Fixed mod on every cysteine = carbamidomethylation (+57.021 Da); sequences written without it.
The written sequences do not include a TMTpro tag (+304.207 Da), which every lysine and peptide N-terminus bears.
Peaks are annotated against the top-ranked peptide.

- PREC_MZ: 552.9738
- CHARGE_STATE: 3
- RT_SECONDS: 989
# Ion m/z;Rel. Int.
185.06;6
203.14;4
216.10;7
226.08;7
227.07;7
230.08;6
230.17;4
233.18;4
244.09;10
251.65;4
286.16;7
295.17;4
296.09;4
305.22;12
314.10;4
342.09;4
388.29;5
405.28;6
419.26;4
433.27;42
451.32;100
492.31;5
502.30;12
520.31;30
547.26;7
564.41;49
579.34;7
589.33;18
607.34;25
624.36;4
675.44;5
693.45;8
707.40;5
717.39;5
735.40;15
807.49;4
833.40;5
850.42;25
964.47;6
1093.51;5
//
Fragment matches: 216.10 [int(SQ)] | 230.08 [int(DN)] | 244.09 [int(QD)] | 305.22 [cleaved tag] | 405.28 [a1+] | 433.27 [b1+] | 451.32 [y1+] | 492.31 [a2+] | 502.30 [b2-H2O+] | 520.31 [b2+] | 564.41 [y2+] | 579.34 [a3+] | 589.33 [b3-H2O+] | 607.34 [b3+] | 675.44 [y3-H2O+] | 693.45 [y3+] | 707.40 [a4+] | 717.39 [b4-H2O+] | 735.40 [b4+] | 807.49 [y4+] | 833.40 [b5-NH3+] | 850.42 [b5+] | 964.47 [b6+] | 1093.51 [b7+]
Hits: {"QSSQDNELK": 0.99}
Modified residues: only the fixed ones; Chemical formula: C57[13C]14H119N15[15N]4O25; Monoisotopic mass: 1655.8976 Da; Error: +1.2 ppm; Explained intensity: 84%; From protein: Peptidyl-prolyl cis-trans isomerase G (PPIG, Q13427); Organism: Homo sapiens; Observed mass: 1655.900 Da; Order not shown by the fragments: none

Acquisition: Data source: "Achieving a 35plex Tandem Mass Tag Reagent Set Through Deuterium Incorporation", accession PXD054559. Sample: Homo sapiens. Experimental condition: material: cells. Proteins were cut into peptides with trypsin. Frag. method: HCD.